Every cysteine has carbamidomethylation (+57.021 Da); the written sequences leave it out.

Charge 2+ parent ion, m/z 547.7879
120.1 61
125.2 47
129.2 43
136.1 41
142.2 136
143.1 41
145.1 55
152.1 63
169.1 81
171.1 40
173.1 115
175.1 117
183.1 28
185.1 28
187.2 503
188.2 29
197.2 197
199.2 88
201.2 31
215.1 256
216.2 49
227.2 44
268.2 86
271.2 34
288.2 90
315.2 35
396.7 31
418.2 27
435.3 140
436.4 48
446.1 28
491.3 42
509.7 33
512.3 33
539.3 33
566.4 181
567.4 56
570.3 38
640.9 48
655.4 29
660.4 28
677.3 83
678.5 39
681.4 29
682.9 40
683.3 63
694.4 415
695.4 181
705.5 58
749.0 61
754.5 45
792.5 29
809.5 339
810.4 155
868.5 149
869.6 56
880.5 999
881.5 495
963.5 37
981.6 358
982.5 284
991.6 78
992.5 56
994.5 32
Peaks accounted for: 120.1 -> immonium F, 175.1 -> y1, 187.2 -> a2, 197.2 -> b2-H2O, 215.1 -> b2, 268.2 -> b3-H2O, 271.2 -> y2-NH3, 288.2 -> y2, 435.3 -> y3, 436.4 -> y3 isotope, 491.3 -> y8^2, 512.3 -> b5-NH3, 566.4 -> y4, 567.4 -> y4 isotope, 660.4 -> b6, 677.3 -> y5-NH3, 678.5 -> y5-NH3 isotope, 694.4 -> y5, 695.4 -> y5 isotope, 809.5 -> y6, 810.4 -> y6 isotope, 880.5 -> y7, 881.5 -> y7 isotope, 963.5 -> y8-H2O, 981.6 -> y8, 982.5 -> y8 isotope
Peptide call: LTADQMFLR [near certain, 99%]
Modifications: none
Molecular formula: C48H79N13O14S
Calculated monoisotopic mass: 1093.5590 Da
Precursor error: +2.0 ppm
Bonds covered: 8 of 8
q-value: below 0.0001
Protein match: Metal dependent phosphohydrolase (Nmar_1210, A9A5V1)
Neutral mass: 1093.561 Da

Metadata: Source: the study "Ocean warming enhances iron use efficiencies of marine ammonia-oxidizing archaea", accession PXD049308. The sample was prepared from Nitrosopumilus maritimus SCM1. Recorded for this sample: strain: SCM1; material: whole cells; medium: trace metal clean medium with 1 mM ammonia. Enzyme: trypsin. These spectra were measured on Orbitrap Fusion. MS2 resolution: low (0.5 m/z tolerance).